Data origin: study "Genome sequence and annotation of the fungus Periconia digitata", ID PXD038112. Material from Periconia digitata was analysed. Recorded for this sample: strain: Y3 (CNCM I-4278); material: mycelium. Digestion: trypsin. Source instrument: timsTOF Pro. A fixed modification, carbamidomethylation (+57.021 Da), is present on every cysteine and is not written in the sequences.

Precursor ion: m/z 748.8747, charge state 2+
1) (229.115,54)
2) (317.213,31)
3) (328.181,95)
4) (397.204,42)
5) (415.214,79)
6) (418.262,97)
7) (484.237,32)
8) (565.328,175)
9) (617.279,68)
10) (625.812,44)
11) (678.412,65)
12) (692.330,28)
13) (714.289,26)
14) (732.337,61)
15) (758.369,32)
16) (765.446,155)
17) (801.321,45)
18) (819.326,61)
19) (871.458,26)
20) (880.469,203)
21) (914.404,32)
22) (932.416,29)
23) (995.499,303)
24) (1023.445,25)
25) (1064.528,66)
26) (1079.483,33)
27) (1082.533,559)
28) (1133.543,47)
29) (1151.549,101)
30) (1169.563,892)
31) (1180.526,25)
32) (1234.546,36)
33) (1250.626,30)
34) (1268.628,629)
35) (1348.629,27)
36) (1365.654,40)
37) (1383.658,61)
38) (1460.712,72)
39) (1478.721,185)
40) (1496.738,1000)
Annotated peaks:
317.213 y3
418.262 y4
565.328 y5
678.412 y6
765.446 y7
880.469 y8
995.499 y9
1082.533 y10
1169.563 y11
1268.628 y12
1383.658 y13
692.330 y13²⁺
229.115 b2
328.181 b3
415.214 b4
617.279 b6
819.326 b8
932.416 b9
1079.483 b10
1180.526 b11
1064.528 y10-H2O
1151.549 y11-H2O
1250.626 y12-H2O
625.812 y12-H2O²⁺
1365.654 y13-H2O
397.204 b4-H2O
484.237 b5-H2O
714.289 b7-H2O
801.321 b8-H2O
914.404 b9-H2O
1496.738 p
Best candidate: LDVSSDDSIFTAVK
Posterior probability: 99%
Mods: none; Formula: C65H105N15O25; Monoisotopic mass: 1495.7406 Da; Error: -3.8 ppm; Intensity explained: 91%; Precursor neutral mass: 1495.735 Da